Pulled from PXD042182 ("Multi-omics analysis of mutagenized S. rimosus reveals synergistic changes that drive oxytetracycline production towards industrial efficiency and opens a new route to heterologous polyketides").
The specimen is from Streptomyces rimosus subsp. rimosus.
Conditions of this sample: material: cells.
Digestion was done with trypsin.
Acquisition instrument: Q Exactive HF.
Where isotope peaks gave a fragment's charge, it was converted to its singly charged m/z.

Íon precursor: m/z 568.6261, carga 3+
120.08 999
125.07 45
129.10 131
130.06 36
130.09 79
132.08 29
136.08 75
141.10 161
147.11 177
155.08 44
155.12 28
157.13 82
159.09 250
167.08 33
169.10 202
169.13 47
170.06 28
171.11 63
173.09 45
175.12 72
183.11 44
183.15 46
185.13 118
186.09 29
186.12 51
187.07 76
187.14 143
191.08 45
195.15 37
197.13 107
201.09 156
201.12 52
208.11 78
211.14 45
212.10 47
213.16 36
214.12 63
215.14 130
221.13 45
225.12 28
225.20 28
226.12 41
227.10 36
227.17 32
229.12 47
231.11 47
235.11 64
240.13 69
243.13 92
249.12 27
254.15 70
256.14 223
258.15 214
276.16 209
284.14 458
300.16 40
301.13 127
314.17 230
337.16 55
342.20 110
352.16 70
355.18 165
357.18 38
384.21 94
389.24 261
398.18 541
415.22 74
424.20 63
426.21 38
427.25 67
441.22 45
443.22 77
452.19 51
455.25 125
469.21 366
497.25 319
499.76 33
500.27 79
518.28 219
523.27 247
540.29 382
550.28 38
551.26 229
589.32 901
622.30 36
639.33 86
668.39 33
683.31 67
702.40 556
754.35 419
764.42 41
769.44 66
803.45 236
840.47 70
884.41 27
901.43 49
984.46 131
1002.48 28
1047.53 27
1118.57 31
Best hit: APWNVADFTLAEIEK
Probability correct: 99%
Mods: none; Elemental formula: C79H118N18O24; Error: -0.1 ppm; Cleavages seen: 11 of 14; Protein: Glycerophosphoryl diester phosphodiesterase (ugpQ4, A0ABY3ZA53); Position in protein: 100-114; Measured neutral mass: 1702.856 Da; Order not shown by the fragments: A1-P2, N4-A6
Interpreted peaks: 120.08 (Imm-F), 129.10 (y1-H2O), 130.09 (y1-NH3), 141.10 (a2), 147.11 (y1), 157.13 (internal-LA-CO), 159.09 (Imm-W), 169.10 (b2), 171.11 (internal-VA), 173.09 (internal-AE-CO), 185.13 (internal-LA), 186.12 (internal-NV-CO), 187.07 (internal-AD), 187.14 (internal-TL-CO), 197.13 (internal-TL-H2O), 201.09 (internal-AE), 214.12 (internal-NV), 215.14 (internal-TL), 221.13 (internal-FT-CO), 225.12 (internal-EI-H2O), 231.11 (internal-FT-H2O), 243.13 (internal-EI), 249.12 (internal-FT), 256.14 (internal-PW-CO), 258.15 (y2-H2O), 276.16 (y2), 284.14 (internal-PW), 301.13 (internal-WN), 314.17 (internal-LAE), 337.16 (b3-H2O), 355.18 (b3), 389.24 (y3), 398.18 (internal-PWN), 415.22 (internal-TLAE), 427.25 (internal-LAEI), 443.22 (internal-AEIE), 497.25 (internal-PWNV), 500.27 (y4-H2O), 518.28 (y4), 550.28 (b5-H2O), 551.26 (b5-NH3), 589.32 (y5), 622.30 (b6-NH3), 639.33 (b6), 702.40 (y6), 754.35 (b7), 803.45 (y7), 901.43 (b8), 984.46 (b9-H2O), 1002.48 (b9), 1047.53 (y9-H2O), 1118.57 (y10-H2O)